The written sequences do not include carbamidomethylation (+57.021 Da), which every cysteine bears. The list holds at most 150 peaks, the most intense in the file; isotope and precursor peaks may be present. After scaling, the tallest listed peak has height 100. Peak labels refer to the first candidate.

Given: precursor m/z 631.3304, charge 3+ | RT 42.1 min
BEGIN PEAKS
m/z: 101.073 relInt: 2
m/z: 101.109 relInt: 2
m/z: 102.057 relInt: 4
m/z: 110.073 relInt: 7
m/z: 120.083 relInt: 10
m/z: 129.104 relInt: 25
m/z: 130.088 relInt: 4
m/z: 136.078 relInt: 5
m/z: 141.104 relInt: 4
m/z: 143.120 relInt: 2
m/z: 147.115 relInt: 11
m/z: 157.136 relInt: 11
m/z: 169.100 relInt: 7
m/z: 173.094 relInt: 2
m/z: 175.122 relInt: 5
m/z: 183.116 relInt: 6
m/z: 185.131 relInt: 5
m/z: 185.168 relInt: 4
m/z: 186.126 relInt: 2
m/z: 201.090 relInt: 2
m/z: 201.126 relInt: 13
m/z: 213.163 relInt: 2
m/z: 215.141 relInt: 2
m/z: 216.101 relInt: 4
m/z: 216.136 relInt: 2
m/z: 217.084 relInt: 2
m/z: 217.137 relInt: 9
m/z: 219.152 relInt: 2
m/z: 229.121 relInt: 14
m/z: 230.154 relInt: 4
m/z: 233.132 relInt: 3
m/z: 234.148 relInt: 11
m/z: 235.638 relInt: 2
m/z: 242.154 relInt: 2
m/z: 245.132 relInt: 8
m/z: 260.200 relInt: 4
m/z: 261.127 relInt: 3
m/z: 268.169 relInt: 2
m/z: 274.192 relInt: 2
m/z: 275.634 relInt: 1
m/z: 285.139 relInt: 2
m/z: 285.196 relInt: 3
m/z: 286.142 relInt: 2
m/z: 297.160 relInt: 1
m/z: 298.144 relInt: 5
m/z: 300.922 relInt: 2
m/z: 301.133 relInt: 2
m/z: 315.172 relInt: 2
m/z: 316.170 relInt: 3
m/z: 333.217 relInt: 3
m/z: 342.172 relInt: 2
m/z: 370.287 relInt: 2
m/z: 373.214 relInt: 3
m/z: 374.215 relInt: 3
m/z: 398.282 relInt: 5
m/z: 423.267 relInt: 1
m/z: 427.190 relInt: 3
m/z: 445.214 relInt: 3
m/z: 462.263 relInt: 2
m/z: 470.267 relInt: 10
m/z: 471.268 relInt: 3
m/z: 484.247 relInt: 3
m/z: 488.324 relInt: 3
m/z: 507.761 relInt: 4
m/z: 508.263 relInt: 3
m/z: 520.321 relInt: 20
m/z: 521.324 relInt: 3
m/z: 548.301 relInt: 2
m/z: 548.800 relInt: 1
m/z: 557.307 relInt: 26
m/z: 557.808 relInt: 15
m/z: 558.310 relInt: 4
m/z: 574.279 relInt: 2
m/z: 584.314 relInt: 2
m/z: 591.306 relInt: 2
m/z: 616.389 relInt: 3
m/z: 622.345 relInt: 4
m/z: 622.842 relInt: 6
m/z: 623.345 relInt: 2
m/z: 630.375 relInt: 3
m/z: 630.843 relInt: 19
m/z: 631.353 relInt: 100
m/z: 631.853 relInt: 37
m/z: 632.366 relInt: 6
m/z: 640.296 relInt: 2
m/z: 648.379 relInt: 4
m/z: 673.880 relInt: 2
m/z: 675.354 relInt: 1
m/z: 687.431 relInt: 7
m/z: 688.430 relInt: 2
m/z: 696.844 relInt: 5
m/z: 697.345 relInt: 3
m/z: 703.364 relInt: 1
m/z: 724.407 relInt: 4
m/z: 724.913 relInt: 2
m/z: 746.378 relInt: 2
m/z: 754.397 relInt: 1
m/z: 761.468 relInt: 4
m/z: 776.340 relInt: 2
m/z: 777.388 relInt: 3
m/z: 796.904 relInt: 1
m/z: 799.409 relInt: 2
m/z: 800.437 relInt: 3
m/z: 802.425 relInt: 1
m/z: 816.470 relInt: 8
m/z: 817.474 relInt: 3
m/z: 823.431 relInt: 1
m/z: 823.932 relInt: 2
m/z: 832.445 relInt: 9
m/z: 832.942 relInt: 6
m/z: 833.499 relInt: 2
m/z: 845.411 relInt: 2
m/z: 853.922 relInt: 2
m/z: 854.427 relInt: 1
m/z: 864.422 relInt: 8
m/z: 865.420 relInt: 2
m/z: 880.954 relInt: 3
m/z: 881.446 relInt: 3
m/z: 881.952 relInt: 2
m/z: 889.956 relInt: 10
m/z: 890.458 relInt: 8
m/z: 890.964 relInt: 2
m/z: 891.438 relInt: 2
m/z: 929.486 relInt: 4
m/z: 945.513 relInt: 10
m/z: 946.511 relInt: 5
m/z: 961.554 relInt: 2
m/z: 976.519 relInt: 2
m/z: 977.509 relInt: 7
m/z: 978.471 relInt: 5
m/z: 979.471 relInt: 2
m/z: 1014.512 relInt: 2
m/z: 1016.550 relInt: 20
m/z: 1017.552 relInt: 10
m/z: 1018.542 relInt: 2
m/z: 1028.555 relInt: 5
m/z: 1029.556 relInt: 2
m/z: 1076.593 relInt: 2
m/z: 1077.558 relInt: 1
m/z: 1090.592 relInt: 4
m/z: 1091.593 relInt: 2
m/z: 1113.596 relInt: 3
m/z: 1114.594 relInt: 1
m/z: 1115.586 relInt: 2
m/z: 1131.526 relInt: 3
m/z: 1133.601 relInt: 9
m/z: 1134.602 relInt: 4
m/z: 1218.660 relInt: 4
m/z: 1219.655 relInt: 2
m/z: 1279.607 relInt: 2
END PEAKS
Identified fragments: y1-H2O (129.104), y4 (520.321), b2 (229.121), a2 (201.126), y1 (147.115), y15++ (889.956), y14++ (832.445), y15++ M+1 (890.458), y14++ M+1 (832.942), imm Y (136.078), b3-H2O (298.144), y1-NH3 (130.088), y2 (260.200), y9 (1090.592), y10 (1218.660), y6 (761.468), imm E (102.057), y12++ (724.407), y5 (648.379), y15-NH3++ (881.446), y4 M+1 (521.324), internal PYL (374.215), b4-H2O (427.190), b10 (1131.526), y15-H2O++ (880.954), imm Q (101.073), y8 (961.554), y11++ (673.880), y12++ M+1 (724.913), y14-NH3++ (823.932), y15-NH3++ M+1 (881.952), y9 M+1 (1091.593), y10 M+1 (1219.655), y15++ M+2 (890.964), imm K (101.109), y3 (423.267), y14-H2O++ (823.431)
Match: IDSETKQEEAIQPYLK
Estimated confidence: fairly high, 90%
Precursor error: +6.3 ppm
Matched intensity: 25%
Backbone bonds with an ion: 13 of 15
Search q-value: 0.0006
Stretches of unproven order: S3-E4, E9-A10
Apparently also in the isolation window: KGVLSWEEVSK/2 at m/z 631.35, with b2 (186.126), y2 (234.148), b3 (285.196), y3 (333.217), b4 (398.282), y4 (462.263), y5 (591.306), y6 (777.388), b7 (800.437), y7 (864.422), b8 (929.486), y8 (977.509), b9 (1028.555), b10 (1115.586), y10 (1133.601)

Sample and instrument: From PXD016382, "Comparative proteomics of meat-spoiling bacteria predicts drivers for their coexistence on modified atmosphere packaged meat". Digested with trypsin. Instrument = Q Exactive HF-X; fragmentation = HCD.